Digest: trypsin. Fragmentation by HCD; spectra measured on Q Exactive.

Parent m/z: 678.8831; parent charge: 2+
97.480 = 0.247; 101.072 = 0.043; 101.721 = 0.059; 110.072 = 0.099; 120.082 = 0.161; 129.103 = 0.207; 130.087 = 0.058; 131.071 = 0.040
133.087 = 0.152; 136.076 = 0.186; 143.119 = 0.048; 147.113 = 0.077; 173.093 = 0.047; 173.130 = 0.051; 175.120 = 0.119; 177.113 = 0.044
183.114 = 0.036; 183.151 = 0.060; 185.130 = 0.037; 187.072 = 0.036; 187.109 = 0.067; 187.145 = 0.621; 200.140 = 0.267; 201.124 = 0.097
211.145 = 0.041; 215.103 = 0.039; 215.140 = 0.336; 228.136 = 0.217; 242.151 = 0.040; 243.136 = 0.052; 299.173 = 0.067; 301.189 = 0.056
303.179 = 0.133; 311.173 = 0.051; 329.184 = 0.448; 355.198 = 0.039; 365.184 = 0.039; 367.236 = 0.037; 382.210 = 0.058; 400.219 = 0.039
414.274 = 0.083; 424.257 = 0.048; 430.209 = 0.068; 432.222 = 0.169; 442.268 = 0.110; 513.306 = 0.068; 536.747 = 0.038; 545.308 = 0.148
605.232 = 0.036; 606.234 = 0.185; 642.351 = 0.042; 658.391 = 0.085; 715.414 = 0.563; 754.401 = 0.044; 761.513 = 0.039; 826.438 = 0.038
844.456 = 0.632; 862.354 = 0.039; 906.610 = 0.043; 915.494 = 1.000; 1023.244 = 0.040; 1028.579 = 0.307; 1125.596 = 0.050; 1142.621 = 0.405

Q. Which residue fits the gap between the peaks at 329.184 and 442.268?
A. The gap comes to 113.084. The residue that fits is leucine or isoleucine (L/I), residue mass 113.084.

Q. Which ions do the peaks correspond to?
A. {"y1": 175.120, "y2": 303.179, "y3": 432.222, "y4": 545.308, "y5": 658.391, "y6": 715.414, "y7": 844.456, "y8": 915.494, "y9": 1028.579, "y10": 1142.621, "b2": 215.140, "b3": 329.184, "b4": 442.268, "b5": 513.306, "b6": 642.351, "y7-H2O": 826.438, "y10-NH3": 1125.596, "b3-H2O": 311.173, "b4-H2O": 424.257, "a2": 187.145, "a3": 301.189, "a4": 414.274, "int LA": 185.130, "int EG": 187.072, "int IN-CO": 200.140, "int IN": 228.136, "int IE": 243.136, "int NLA": 299.173, "immonium Q": 101.072}

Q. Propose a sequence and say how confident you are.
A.
#1 TINLAEGLIEQR | very high

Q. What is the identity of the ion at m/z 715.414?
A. At m/z 715.414 the ion is y6, which denotes the last 6 residues (GLIEQR), charge 1+.